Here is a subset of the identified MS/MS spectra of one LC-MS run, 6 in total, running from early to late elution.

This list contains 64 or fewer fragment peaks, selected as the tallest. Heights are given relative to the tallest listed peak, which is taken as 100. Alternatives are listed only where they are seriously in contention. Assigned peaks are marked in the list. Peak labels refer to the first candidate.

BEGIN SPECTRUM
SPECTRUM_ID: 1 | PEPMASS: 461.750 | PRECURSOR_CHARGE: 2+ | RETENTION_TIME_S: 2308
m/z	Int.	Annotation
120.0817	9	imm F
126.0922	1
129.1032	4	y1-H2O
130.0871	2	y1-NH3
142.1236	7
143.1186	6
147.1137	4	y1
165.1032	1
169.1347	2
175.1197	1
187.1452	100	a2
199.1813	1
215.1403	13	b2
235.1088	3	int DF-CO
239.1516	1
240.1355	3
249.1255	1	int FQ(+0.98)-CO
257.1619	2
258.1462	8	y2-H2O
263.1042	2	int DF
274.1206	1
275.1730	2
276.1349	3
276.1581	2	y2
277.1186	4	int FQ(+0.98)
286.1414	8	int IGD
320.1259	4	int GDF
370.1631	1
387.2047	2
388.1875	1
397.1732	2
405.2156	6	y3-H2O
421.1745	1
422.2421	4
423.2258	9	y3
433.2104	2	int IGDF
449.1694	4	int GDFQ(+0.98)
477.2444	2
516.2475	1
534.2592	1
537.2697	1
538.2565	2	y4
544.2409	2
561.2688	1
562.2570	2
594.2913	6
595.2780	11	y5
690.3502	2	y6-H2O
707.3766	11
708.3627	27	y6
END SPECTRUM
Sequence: TIIGDFQ(+0.98)K - high
Observed mass: 921.485 Da

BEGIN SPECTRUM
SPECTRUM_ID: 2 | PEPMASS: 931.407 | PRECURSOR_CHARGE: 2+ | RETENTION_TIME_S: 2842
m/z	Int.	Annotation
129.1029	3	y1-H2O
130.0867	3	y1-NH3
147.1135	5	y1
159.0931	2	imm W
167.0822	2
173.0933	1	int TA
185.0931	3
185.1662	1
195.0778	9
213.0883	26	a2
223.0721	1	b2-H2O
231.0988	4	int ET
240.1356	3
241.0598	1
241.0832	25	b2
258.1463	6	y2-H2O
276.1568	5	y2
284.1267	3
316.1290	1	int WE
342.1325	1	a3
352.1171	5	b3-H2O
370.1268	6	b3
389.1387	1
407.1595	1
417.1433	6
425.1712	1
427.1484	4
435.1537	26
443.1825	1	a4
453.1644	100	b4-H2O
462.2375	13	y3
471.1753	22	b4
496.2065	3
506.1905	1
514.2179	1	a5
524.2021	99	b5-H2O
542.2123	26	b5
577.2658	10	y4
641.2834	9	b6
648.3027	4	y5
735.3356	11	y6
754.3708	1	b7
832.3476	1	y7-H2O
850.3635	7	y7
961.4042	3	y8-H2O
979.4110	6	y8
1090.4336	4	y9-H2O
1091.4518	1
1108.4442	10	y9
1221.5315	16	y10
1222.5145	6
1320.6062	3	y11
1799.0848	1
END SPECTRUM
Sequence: (-17.03)-QEETAVLEEDSADWEK - high
Observed mass: 1860.799 Da

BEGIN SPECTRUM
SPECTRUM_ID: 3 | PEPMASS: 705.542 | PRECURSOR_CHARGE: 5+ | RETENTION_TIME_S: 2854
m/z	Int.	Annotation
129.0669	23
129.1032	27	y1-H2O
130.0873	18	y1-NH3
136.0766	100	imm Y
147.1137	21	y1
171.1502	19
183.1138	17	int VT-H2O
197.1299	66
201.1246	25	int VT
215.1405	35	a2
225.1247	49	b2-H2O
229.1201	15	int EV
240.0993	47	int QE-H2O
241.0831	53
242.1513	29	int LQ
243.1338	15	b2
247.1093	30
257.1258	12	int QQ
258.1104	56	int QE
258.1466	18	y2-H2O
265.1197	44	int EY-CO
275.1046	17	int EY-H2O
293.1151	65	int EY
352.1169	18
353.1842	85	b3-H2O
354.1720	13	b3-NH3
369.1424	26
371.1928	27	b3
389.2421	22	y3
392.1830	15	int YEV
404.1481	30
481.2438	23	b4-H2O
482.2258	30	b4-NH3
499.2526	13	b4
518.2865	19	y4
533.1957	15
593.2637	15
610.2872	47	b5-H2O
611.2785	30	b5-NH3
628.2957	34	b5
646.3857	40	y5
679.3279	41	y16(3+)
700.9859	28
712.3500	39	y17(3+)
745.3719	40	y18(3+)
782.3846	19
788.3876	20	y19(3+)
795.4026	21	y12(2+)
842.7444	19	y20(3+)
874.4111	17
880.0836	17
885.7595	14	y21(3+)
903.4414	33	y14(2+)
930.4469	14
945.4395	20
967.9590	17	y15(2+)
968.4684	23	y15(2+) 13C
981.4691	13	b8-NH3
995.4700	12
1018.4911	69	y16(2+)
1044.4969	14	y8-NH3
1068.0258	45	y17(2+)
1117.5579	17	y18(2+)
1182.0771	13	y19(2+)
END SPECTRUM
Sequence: ELQQELQEYEVVTESEKRDENWDKEIEK - high
Observed mass: 3522.674 Da

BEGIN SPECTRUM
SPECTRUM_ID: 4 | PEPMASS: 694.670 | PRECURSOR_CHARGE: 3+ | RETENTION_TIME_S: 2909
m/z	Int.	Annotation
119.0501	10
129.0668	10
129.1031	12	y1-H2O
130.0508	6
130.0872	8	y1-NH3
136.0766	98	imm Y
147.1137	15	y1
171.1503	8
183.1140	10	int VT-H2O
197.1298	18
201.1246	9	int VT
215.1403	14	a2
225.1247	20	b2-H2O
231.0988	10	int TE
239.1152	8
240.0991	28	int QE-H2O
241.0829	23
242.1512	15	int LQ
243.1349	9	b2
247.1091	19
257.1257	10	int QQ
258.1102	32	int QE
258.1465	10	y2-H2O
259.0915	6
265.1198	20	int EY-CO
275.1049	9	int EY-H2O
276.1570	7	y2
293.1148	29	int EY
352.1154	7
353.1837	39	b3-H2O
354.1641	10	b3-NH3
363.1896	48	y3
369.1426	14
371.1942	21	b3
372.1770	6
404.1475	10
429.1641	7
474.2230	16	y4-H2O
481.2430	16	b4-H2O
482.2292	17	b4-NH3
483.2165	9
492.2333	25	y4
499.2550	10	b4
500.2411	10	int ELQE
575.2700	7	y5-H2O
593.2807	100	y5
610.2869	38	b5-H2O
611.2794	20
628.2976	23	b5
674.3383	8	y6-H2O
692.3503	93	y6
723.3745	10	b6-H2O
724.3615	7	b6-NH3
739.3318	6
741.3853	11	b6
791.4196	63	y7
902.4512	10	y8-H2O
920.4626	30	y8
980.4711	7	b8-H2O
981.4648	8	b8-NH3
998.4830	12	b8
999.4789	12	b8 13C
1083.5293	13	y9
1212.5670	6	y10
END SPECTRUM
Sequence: ELQQELQEYEVVTESEK selected as M+1 - fairly high
Observed mass: 2080.988 Da (M+1 peak)

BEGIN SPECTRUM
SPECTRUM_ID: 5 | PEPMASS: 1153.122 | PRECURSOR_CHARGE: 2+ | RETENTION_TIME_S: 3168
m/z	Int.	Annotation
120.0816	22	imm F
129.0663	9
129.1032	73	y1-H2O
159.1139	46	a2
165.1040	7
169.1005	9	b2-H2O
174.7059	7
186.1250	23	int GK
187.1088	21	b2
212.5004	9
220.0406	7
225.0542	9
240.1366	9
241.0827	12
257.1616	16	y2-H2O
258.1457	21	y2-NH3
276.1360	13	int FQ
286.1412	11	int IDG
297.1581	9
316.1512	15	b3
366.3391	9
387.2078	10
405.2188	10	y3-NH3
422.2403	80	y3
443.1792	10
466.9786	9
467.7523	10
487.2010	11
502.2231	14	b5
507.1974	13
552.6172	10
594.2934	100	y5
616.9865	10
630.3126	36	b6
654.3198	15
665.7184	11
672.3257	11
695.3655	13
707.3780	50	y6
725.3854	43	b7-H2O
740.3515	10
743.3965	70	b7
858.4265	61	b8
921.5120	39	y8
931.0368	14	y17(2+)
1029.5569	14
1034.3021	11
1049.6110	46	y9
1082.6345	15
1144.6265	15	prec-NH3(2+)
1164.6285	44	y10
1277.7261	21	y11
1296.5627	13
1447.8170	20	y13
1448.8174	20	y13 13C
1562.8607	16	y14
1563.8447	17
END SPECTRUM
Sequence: SVEEGKIDGIIDKTIIGDFQK - high
Observed mass: 2304.229 Da

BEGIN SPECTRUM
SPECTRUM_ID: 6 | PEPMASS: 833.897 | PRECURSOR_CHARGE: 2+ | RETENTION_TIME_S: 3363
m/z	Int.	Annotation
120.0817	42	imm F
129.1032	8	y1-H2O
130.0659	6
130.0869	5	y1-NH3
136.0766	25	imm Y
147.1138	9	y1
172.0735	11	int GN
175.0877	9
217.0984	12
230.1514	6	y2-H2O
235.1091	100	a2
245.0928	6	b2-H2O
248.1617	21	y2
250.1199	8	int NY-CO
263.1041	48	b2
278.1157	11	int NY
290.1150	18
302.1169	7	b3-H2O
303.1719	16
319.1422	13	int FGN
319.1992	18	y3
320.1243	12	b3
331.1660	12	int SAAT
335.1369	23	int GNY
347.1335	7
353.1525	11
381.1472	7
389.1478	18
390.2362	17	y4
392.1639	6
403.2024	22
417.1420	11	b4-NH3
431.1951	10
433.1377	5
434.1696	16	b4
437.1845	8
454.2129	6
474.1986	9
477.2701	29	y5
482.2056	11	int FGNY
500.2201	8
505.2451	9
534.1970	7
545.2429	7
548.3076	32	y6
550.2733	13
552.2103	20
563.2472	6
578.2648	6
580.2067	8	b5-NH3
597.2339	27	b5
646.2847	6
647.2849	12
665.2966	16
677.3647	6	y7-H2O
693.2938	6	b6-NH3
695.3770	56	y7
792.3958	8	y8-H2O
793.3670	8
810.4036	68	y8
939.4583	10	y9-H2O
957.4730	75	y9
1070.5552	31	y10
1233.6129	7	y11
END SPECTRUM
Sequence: DFGNYLFN(+0.98)FASAATK - high
Observed mass: 1665.779 Da

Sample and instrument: The sample under study is from Homo sapiens. Protease: trypsin. Precursor fragmentation: HCD.